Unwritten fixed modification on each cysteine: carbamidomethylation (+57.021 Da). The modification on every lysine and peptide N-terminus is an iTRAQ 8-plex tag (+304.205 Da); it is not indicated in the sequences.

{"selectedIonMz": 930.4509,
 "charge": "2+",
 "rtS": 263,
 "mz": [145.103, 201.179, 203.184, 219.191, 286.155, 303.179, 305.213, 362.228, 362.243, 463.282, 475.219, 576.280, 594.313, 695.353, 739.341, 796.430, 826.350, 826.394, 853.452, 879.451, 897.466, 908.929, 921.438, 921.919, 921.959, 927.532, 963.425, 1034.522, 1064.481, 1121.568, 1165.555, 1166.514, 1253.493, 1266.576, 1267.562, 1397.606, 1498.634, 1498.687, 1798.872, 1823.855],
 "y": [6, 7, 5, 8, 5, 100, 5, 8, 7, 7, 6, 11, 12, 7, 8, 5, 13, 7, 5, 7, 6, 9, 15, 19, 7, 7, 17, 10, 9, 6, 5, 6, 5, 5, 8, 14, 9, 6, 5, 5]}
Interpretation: GTMTTTHSYTGDQR
Conf.: secure
Calculated mass: 1858.8786 Da | Mass error: +4.6 ppm | Intensity explained: 69% | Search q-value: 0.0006 | Stretches of unproven order: G11-D12, Q13-R14
Peak labels: y(2) (303.179), y(4) (475.219), y(5) (576.280), y(6) (739.341), y(8) (963.425), y(9) (1064.481), y(11) (1266.576), y(12) (1397.606), y(13) (1498.634), b(1) (362.228), b(2) (463.282), b(3) (594.313), b(5) (796.430), b(6) (897.466), b(7) (1034.522), b(8) (1121.568), y(2)-NH3 (286.155), b(6)-H2O (879.451), precursor-H2O²⁺ (921.438), precursor-NH3²⁺ (921.919), whole tag (305.213)

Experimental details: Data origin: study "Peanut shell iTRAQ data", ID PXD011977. The sample analysed here came from Arachis hypogaea. Recorded for this sample: run type: fraction series; material: shell; extract: high-pH reversed-phase peptide fraction; itraq channels: mixed treatment conditions. The protease here was trypsin. What were the spectra measured on? TripleTOF 5600.